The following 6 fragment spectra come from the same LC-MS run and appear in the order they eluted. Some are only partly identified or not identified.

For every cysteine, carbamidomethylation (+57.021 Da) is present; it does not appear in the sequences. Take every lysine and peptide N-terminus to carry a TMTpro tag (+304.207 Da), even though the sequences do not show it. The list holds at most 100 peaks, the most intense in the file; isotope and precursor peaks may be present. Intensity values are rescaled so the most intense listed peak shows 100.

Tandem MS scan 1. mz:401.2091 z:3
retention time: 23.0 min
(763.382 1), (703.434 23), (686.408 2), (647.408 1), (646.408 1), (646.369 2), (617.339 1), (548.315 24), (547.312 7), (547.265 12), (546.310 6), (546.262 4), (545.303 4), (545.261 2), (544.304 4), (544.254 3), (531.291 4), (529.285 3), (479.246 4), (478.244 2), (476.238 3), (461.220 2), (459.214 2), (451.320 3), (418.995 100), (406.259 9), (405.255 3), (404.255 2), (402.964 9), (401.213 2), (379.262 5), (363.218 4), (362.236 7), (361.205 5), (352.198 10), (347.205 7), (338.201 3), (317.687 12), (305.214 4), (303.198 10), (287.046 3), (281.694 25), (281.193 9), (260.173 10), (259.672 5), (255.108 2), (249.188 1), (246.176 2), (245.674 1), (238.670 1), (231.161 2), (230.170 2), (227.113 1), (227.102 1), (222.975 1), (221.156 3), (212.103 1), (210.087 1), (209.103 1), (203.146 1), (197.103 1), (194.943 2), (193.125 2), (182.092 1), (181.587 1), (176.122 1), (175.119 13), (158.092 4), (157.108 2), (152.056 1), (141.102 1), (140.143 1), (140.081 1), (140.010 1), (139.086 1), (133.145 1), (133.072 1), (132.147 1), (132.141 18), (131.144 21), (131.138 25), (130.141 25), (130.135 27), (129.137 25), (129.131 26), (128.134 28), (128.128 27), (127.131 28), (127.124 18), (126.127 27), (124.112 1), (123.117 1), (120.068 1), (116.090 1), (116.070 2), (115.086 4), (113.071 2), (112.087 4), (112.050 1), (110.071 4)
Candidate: unidentified

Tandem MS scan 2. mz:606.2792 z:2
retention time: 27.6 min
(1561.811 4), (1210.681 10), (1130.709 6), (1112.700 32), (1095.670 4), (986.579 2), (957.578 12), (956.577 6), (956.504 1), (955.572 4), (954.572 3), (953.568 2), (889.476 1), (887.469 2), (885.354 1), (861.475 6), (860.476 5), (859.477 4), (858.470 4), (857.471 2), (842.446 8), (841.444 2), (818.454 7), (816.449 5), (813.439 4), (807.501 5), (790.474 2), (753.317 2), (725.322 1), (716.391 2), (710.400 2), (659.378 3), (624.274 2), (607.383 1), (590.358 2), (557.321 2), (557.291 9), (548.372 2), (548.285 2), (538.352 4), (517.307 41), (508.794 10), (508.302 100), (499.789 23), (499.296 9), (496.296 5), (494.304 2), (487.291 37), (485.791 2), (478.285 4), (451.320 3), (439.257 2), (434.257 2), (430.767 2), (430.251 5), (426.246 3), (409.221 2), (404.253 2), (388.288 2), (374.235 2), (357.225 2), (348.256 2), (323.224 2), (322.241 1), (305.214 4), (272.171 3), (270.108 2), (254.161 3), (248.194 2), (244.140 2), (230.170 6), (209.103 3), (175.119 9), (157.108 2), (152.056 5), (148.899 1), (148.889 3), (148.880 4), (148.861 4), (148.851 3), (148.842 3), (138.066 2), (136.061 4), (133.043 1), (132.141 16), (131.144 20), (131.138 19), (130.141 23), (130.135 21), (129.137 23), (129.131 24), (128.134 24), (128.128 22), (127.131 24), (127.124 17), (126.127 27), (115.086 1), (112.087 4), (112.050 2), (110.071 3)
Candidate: unassigned

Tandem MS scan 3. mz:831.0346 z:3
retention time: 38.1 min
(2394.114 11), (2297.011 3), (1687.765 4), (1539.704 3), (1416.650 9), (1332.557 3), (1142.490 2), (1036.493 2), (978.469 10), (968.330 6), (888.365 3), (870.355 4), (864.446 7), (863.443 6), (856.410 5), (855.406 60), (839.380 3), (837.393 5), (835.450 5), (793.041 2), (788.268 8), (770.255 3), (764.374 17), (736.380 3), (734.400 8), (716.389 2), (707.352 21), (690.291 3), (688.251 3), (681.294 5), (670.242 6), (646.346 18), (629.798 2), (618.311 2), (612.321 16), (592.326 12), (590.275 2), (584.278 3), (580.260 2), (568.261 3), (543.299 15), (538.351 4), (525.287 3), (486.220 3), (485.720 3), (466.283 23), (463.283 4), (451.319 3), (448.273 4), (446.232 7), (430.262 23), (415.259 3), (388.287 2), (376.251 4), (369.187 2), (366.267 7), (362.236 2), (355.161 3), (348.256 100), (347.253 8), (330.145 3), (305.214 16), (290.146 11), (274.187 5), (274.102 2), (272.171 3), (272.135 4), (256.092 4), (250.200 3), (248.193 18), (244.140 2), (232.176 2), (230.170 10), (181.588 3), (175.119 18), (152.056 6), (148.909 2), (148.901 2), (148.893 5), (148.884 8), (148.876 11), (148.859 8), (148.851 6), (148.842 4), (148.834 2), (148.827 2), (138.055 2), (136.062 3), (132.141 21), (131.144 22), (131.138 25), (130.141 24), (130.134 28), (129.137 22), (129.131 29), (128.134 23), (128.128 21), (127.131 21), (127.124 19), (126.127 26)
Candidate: GWVMGIHT[Phospho]TS[Phospho]DQGNRDPR, very weak / GWVMGIHTT[Phospho]S[Phospho]DQGNRDPR, very weak
Annotation for the first candidate: reporter 126.127, reporter 127.124, reporter 127.131, reporter 128.128, reporter 128.134, reporter 129.131, reporter 129.137, reporter 130.134, reporter 130.141, reporter 131.138, reporter 131.144, reporter 132.141, y1 175.119, y2 272.171, intact tag 305.214, b1 362.236, y3-H2O 369.187, y4-H2O 525.287, y4 543.299, b5 835.450

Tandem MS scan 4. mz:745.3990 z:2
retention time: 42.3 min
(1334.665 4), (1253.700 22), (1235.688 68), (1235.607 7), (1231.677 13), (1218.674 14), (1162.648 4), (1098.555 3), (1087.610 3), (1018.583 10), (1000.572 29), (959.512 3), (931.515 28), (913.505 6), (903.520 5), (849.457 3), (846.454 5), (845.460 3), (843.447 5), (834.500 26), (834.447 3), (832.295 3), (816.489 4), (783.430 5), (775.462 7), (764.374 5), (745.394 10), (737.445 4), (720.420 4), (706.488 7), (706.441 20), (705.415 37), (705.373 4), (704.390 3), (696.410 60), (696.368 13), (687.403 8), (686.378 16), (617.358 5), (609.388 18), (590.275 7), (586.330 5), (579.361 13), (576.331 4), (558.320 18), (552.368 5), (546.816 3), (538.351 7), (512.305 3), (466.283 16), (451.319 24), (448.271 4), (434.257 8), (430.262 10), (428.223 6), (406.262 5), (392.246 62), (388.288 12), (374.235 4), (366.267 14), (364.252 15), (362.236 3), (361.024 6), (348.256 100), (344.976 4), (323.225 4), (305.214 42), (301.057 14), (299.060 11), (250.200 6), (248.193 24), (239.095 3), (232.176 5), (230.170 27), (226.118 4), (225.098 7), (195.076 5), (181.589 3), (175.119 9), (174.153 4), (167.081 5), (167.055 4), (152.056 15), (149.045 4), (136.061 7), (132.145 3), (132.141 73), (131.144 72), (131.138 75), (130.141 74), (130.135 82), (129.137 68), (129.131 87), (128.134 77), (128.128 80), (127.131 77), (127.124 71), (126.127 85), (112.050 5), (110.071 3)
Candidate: SPS[Phospho]PQGTK, weak / SPQS[Phospho]PASK, very weak
Annotation for the first candidate: reporter 126.127, reporter 127.124, reporter 127.131, reporter 128.128, reporter 128.134, reporter 129.131, reporter 129.137, reporter 130.135, reporter 130.141, reporter 131.138, reporter 131.144, reporter 132.141, reporter 132.145, intact tag 305.214, a1 364.252, b1 392.246, y1 451.319, y2 552.368, b3-H3PO4 558.320, y3 609.388, precursor-H3PO4++ 696.410, y4-NH3 720.420, y4 737.445, precursor++ 745.394, b5-H3PO4 783.430, y5-H2O 816.489, y5 834.500, y6-H3PO4 903.520, y7-H3PO4 1000.572, y7 1098.555

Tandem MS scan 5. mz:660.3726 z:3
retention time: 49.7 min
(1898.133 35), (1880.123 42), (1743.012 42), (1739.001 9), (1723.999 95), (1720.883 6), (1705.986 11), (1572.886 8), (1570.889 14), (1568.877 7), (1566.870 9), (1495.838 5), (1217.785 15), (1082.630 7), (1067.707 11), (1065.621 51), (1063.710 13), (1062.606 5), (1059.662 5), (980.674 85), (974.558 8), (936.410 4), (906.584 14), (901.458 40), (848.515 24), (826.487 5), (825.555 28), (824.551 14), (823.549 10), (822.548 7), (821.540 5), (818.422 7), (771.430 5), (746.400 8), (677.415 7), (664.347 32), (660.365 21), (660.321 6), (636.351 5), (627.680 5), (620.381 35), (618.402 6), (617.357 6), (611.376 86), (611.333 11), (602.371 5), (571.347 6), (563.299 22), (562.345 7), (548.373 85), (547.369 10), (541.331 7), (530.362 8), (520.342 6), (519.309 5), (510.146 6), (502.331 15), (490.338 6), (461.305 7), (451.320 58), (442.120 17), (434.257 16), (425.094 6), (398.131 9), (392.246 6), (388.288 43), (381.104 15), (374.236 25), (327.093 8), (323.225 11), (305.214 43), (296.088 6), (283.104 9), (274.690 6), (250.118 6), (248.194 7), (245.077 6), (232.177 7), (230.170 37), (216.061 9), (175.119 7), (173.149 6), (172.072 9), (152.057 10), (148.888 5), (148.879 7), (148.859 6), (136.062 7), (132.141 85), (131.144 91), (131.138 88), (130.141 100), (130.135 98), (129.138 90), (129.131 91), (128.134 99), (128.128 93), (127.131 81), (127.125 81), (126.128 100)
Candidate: EETPGT[Phospho]PKK, moderate
Annotation: reporter 126.128, reporter 127.125, reporter 127.131, reporter 128.128, reporter 128.134, reporter 129.131, reporter 129.138, reporter 130.135, reporter 130.141, reporter 131.138, reporter 131.144, reporter 132.141, intact tag 305.214, b1 434.257, y1 451.320, b2 563.299, a3 636.351, b3 664.347, b5 818.422, b6-H3PO4 901.458, y3 980.674, y4-H3PO4 1063.710, y6-H3PO4 1217.785

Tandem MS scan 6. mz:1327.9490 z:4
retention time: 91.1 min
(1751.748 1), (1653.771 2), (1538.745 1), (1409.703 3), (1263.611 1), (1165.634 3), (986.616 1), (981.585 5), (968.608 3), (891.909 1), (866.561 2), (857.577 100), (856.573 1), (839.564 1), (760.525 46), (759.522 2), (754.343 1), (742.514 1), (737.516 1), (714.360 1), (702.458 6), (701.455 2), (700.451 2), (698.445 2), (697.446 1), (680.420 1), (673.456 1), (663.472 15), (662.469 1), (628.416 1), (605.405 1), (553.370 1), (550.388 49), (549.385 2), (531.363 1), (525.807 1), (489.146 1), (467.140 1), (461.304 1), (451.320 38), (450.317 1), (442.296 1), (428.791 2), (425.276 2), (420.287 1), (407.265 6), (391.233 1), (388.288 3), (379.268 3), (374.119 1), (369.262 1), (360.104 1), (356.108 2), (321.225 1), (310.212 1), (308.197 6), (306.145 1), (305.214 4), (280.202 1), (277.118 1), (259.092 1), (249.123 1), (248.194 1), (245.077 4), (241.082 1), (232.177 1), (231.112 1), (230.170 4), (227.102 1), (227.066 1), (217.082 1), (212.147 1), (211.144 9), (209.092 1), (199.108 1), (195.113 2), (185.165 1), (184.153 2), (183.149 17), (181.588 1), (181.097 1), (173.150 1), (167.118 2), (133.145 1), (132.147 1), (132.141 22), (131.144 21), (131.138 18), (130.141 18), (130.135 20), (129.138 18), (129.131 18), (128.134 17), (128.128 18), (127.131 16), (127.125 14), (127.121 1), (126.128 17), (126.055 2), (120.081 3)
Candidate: unidentified

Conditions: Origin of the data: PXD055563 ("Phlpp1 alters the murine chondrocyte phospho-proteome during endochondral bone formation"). Sample: Mus musculus. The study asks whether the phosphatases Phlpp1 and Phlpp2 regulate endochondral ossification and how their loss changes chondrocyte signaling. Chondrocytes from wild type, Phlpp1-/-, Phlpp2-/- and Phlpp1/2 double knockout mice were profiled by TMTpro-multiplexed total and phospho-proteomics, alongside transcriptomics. Recorded for this sample: material: chondrocytes; extract: phosphopeptide enriched (Fe-NTA); fraction: 09. Digested with trypsin. The instrument used was Orbitrap Fusion Lumos.